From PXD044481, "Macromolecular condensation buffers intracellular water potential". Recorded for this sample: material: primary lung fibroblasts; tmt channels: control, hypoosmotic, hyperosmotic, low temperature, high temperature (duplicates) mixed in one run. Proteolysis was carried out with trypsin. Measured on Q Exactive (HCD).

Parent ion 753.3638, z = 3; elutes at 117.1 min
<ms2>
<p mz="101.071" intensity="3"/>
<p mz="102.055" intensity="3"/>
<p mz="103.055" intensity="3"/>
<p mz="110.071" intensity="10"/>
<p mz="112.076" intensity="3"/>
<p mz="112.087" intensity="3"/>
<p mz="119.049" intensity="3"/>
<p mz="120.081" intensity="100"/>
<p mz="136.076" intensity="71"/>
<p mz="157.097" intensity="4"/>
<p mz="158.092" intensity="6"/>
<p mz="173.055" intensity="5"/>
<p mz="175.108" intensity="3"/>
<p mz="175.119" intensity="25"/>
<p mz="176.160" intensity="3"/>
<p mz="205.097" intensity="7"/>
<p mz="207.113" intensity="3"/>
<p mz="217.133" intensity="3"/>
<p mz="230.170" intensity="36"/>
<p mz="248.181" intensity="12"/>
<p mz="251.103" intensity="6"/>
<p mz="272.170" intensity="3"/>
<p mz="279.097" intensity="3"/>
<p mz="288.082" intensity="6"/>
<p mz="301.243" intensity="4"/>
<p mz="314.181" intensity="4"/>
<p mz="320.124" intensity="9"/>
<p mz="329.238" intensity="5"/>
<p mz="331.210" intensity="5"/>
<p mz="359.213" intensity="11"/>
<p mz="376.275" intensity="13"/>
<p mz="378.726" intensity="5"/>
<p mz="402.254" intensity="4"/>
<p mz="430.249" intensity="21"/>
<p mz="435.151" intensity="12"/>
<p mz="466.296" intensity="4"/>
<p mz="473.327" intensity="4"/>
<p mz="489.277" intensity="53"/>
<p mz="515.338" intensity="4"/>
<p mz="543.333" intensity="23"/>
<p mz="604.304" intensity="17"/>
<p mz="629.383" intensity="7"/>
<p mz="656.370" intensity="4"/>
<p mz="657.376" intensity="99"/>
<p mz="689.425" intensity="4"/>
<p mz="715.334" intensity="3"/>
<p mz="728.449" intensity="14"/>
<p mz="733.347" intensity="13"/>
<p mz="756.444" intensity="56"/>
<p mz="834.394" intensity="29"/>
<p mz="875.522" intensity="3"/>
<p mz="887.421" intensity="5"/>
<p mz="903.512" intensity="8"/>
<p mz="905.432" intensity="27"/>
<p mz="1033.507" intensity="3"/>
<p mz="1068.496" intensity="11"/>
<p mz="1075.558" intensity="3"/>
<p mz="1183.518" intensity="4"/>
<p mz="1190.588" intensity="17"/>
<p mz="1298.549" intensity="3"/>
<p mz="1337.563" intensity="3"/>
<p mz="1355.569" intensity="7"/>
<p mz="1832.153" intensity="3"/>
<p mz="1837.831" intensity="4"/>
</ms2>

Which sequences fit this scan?
[TMT6plex]-EALNVFGDDYATEDGTGVR, 0.99

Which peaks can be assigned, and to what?
102.06 immonium E, 112.09 immonium R-NH3, 120.08 immonium F, 136.08 immonium Y, 157.10 int. GV, 158.09 y1-NH3, 173.06 int. GD, 175.12 y1, 205.10 int. FG, 230.17 intact tag, 251.10 int. DY-CO, 279.10 int. DY, 288.08 int. GDD, 314.18 y3-NH3, 320.12 int. FGD, 331.21 y3, 359.21 b1, 402.25 a2, 430.25 b2, 435.15 int. FGDD, 489.28 y5, 515.34 a3, 543.33 b3, 604.30 y6, 629.38 a4, 657.38 b4, 715.33 y7-H2O, 728.45 a5, 733.35 y7, 756.44 b5, 834.39 y8, 875.52 a6, 887.42 y9-H2O, 903.51 b6, 905.43 y9, 1068.50 y10, 1075.56 b8, 1183.52 y11, 1190.59 b9, 1298.55 y12, 1337.56 y13-H2O, 1355.57 y13